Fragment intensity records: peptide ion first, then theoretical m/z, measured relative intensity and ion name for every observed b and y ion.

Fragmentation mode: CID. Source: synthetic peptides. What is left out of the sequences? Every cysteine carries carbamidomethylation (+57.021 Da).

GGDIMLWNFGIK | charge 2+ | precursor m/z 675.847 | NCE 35
```
230.077 = 0.040 (b3)
260.197 = 0.040 (y2)
317.218 = 0.090 (y3)
343.161 = 0.240 (b4)
382.708 = 0.010 (y6 2+)
464.287 = 0.140 (y4)
474.202 = 0.270 (b5)
504.770 = 0.060 (y8 2+)
561.312 = 0.090 (y9 2+)
578.330 = 0.440 (y5)
587.286 = 0.530 (b6)
618.826 = 0.050 (y10 2+)
764.409 = 0.920 (y6)
773.365 = 0.290 (b7)
877.493 = 0.560 (y7)
887.408 = 0.070 (b8)
1008.534 = 1.000 (y8)
1034.476 = 0.090 (b9)
1091.498 = 0.060 (b10)
1121.618 = 0.020 (y9)
1204.582 = 0.200 (b11)
```

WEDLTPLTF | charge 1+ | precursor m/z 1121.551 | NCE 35
```
316.129 = 0.020 (b2)
431.156 = 0.090 (b3)
477.271 = 1.000 (y4)
578.318 = 0.130 (y5)
645.288 = 0.180 (b5)
742.341 = 0.040 (b6)
806.429 = 0.030 (y7)
855.425 = 0.220 (b7)
956.472 = 0.330 (b8)
```

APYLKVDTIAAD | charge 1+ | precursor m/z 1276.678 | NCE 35
```
573.340 = 0.143 (b5)
672.408 = 0.190 (b6)
787.435 = 0.143 (b7)
832.441 = 0.143 (y8)
888.483 = 0.143 (b8)
1001.567 = 1.000 (b9)
1072.604 = 0.524 (b10)
1108.589 = 0.190 (y10)
1143.641 = 0.428 (b11)
```

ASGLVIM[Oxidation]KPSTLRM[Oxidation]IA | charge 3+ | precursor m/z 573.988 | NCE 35
```
216.098 = 0.020 (b3)
329.182 = 0.150 (b4)
428.250 = 0.250 (b5)
452.750 = 0.050 (y8 2+)
457.262 = 0.010 (b9 2+)
500.778 = 0.030 (b10 2+)
506.276 = 0.080 (y4)
516.797 = 0.080 (y9 2+)
541.334 = 0.090 (b6)
551.302 = 0.060 (b11 2+)
590.315 = 0.180 (y10 2+)
619.360 = 0.020 (y5)
646.857 = 0.930 (y11 2+)
685.895 = 0.010 (b13 2+)
688.370 = 0.030 (b7)
696.391 = 1.000 (y12 2+)
720.407 = 0.010 (y6)
752.933 = 0.100 (y13 2+)
759.413 = 0.090 (b14 2+)
781.444 = 0.600 (y14 2+)
807.439 = 0.020 (y7)
815.955 = 0.190 (b15 2+)
816.465 = 0.100 (b8)
824.960 = 0.060 (y15 2+)
904.492 = 0.030 (y8)
```

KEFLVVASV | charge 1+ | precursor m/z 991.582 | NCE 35
```
405.213 = 0.020 (b3)
518.297 = 0.070 (b4)
587.376 = 0.020 (y6)
617.366 = 0.430 (b5)
716.434 = 0.740 (b6)
734.445 = 0.020 (y7)
787.471 = 1.000 (b7)
874.503 = 0.770 (b8)
```

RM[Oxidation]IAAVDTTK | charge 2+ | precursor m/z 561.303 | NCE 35
```
248.160 = 0.182 (y2)
349.208 = 1.000 (y3)
464.235 = 0.182 (y4)
488.265 = 0.091 (b4)
658.370 = 0.273 (b6)
773.397 = 0.909 (b7)
874.445 = 0.182 (b8)
975.493 = 0.273 (b9)
```

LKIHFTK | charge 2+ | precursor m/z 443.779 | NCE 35
```
147.113 = 0.040 (y1)
242.186 = 0.240 (b2)
248.160 = 0.060 (y2)
266.648 = 0.020 (y4 2+)
355.270 = 0.150 (b3)
370.726 = 0.020 (b6 2+)
387.237 = 0.320 (y6 2+)
395.229 = 0.170 (y3)
492.329 = 0.110 (b4)
532.288 = 0.260 (y4)
639.398 = 0.070 (b5)
645.372 = 1.000 (y5)
740.445 = 0.120 (b6)
773.467 = 0.080 (y6)
```

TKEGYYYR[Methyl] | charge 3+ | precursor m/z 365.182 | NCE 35
```
176.603 = 0.050 (y2 2+)
189.135 = 0.080 (y1)
230.150 = 0.080 (b2)
258.134 = 0.450 (y3 2+)
290.142 = 0.250 (b5 2+)
339.666 = 0.110 (y4 2+)
352.198 = 1.000 (y2)
359.193 = 0.160 (b3)
371.674 = 0.020 (b6 2+)
416.214 = 0.040 (b4)
432.698 = 0.100 (y6 2+)
496.745 = 0.220 (y7 2+)
515.261 = 0.590 (y3)
579.277 = 0.220 (b5)
742.341 = 0.020 (b6)
```

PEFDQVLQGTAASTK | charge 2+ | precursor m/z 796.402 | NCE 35
```
227.103 = 0.040 (b2)
248.160 = 0.020 (y2)
335.193 = 0.120 (y3)
374.171 = 0.130 (b3)
406.230 = 0.080 (y4)
477.267 = 0.130 (y5)
488.277 = 0.020 (y10 2+)
489.198 = 0.390 (b4)
552.306 = 0.020 (y11 2+)
578.314 = 0.080 (y6)
617.257 = 0.210 (b5)
635.336 = 0.680 (y7)
683.354 = 0.050 (y13 2+)
716.325 = 0.330 (b6)
747.875 = 0.060 (y14 2+)
763.394 = 0.450 (y8)
829.409 = 0.160 (b7)
876.479 = 1.000 (y9)
957.468 = 0.240 (b8)
975.547 = 0.370 (y10)
1014.489 = 0.040 (b9)
1103.605 = 0.320 (y11)
1115.537 = 0.040 (b10)
1186.574 = 0.040 (b11)
1218.632 = 0.170 (y12)
1257.611 = 0.080 (b12)
1344.643 = 0.030 (b13)
1365.701 = 0.260 (y13)
1445.691 = 0.020 (b14)
1494.743 = 0.020 (y14)
```

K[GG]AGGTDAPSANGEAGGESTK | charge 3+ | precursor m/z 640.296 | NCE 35
```
248.160 = 0.030 (y2)
314.182 = 0.040 (b2)
335.193 = 0.170 (y3)
358.172 = 0.040 (b7 2+)
371.204 = 0.040 (b3)
406.698 = 0.070 (b8 2+)
418.193 = 0.020 (y9 2+)
428.225 = 0.030 (b4)
450.215 = 0.110 (b9 2+)
464.235 = 0.060 (y4)
475.215 = 0.090 (y10 2+)
485.733 = 0.240 (b10 2+)
510.733 = 0.070 (y11 2+)
521.257 = 0.200 (y5)
529.273 = 0.040 (b5)
542.755 = 0.340 (b11 2+)
554.249 = 0.030 (y12 2+)
571.265 = 0.190 (b12 2+)
578.278 = 0.730 (y6)
602.776 = 0.790 (y13 2+)
644.300 = 0.080 (b6)
649.315 = 0.700 (y7)
671.305 = 0.280 (b14 2+)
695.808 = 0.020 (y15 2+)
699.816 = 0.110 (b15 2+)
715.337 = 1.000 (b7)
728.327 = 0.050 (b16 2+)
746.332 = 0.040 (y16 2+)
774.842 = 0.020 (y17 2+)
778.358 = 0.210 (y8)
792.848 = 0.120 (b17 2+)
803.353 = 0.030 (y18 2+)
835.379 = 0.430 (y9)
836.364 = 0.210 (b18 2+)
838.872 = 0.020 (y19 2+)
886.888 = 0.070 (b19 2+)
899.422 = 0.100 (b9)
949.422 = 0.370 (y10)
970.459 = 0.080 (b10)
1020.459 = 0.050 (y11)
1084.502 = 0.020 (b11)
1107.491 = 0.040 (y12)
1204.544 = 0.020 (y13)
```